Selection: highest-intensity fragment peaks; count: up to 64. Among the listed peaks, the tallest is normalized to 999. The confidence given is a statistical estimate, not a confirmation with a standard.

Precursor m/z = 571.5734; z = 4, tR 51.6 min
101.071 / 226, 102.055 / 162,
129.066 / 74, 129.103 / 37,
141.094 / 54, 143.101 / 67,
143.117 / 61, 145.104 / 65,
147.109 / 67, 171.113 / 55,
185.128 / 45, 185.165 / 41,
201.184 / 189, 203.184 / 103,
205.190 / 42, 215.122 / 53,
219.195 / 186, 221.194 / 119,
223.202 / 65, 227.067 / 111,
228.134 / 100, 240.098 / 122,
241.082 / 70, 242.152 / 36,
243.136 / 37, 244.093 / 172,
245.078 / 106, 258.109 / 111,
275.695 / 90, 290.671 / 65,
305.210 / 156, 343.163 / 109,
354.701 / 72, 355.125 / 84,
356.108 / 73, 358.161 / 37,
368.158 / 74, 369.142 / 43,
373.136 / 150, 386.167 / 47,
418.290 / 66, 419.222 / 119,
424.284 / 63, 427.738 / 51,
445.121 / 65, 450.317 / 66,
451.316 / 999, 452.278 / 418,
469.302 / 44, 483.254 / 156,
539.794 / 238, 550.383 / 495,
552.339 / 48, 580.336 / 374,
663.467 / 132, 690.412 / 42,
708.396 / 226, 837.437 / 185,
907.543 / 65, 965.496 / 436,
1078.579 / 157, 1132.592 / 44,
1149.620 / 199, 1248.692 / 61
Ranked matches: {"(+304.21)-FQQEQLAVQDELVK(+304.21)": 0.99}
Molecular formula: C88[13C]14H167N25[15N]2O31 | Theoretical neutral mass: 2282.2732 Da | Precursor mass error: -3.8 ppm | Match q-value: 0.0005 | Observed mass: 2282.264 Da
Marked peaks: Imm-Q 101.071, Imm-E 102.055, internal-AV-CO 143.117, internal-AV 171.113, internal-LA 185.128, internal-DE-H2O 227.067, internal-VQ 228.134, internal-QE-H2O 240.098, internal-QL 242.152, internal-EL 243.136, internal-QD 244.093, internal-DE 245.078, internal-QE 258.109, y2++ 275.695, whole tag 305.210, internal-VQD 343.163, internal-QDE-H2O 355.125, internal-DEL 358.161, internal-QQE-H2O 368.158, internal-QDE 373.136, internal-QQE 386.167, a1+ 424.284, y1+ 451.316, b1+ 452.278, y2+ 550.383, a2+ 552.339, b2+ 580.336, y3+ 663.467, b3+ 708.396, b4+ 837.437, y5+ 907.543, b5+ 965.496, b6+ 1078.579, b7-NH3+ 1132.592, b7+ 1149.620, b8+ 1248.692

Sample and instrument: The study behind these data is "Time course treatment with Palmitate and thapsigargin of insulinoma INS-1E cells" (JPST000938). Sample source (organism): Rattus rattus. Sample details: material: INS-1E insulinoma cells; strain: INS-1E. Protease for the digest: trypsin. Spectra from LTQ Orbitrap Velos, fragmentation method HCD.